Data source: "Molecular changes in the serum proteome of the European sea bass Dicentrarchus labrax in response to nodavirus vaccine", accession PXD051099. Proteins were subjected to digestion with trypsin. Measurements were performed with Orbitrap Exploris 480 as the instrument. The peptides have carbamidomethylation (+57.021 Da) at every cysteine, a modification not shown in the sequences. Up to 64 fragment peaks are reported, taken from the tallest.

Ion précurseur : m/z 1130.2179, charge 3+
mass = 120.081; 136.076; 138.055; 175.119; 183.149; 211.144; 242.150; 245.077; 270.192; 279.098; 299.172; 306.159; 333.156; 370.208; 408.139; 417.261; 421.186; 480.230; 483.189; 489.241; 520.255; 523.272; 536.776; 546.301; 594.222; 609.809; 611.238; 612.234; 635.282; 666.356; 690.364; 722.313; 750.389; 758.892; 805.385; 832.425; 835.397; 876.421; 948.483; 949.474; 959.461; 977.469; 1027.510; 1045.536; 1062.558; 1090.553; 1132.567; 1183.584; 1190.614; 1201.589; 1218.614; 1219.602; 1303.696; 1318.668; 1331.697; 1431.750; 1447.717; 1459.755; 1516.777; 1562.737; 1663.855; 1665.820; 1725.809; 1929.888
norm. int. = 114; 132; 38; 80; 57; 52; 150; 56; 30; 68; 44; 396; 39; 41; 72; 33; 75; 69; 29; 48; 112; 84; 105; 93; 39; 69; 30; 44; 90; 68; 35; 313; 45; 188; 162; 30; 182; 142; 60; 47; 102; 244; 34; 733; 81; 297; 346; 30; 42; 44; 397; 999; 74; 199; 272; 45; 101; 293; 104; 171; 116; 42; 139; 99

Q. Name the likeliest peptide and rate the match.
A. RIFEGSDATLQLQGFYDEVSSPLLSDVDMR
Est. probability: 0.99

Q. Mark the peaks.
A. {"120.081": "immonium F", "136.076": "immonium Y", "175.119": "y1", "183.149": "PL-CO internal", "211.144": "PL internal", "242.150": "LQ internal", "245.077": "DE internal", "270.192": "b2", "279.098": "YD internal", "299.172": "LQG internal", "306.159": "y2", "333.156": "QGF internal", "370.208": "QLQ internal", "408.139": "YDE internal", "417.261": "b3", "421.186": "y3", "480.230": "b9-H2O 2+", "483.189": "GFYD internal", "489.241": "b9 2+", "520.255": "y4", "523.272": "y9 2+", "536.776": "b10-H2O 2+", "546.301": "b4", "609.809": "b11 2+", "635.282": "y5", "666.356": "b12 2+", "690.364": "b6", "722.313": "y6", "758.892": "b14 2+", "805.385": "b7", "832.425": "b15 2+", "835.397": "y7", "876.421": "b8", "948.483": "y8", "949.474": "a9", "959.461": "b9-H2O", "977.469": "b9", "1045.536": "y9", "1062.558": "a10", "1090.553": "b10", "1132.567": "y10", "1190.614": "a11", "1201.589": "b11-NH3", "1218.614": "b11", "1219.602": "y11", "1303.696": "a12", "1318.668": "y12", "1331.697": "b12", "1447.717": "y13", "1459.755": "b13", "1516.777": "b14", "1562.737": "y14", "1663.855": "b15", "1725.809": "y15", "1929.888": "y17"}

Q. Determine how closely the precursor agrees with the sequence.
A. A theoretical m/z of 1130.2170 puts the error at +0.8 ppm.

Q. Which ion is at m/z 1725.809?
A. For m/z 1725.809, the assignment is y15: the last 15 residues (YDEVSSPLLSDVDMR), charge 1+.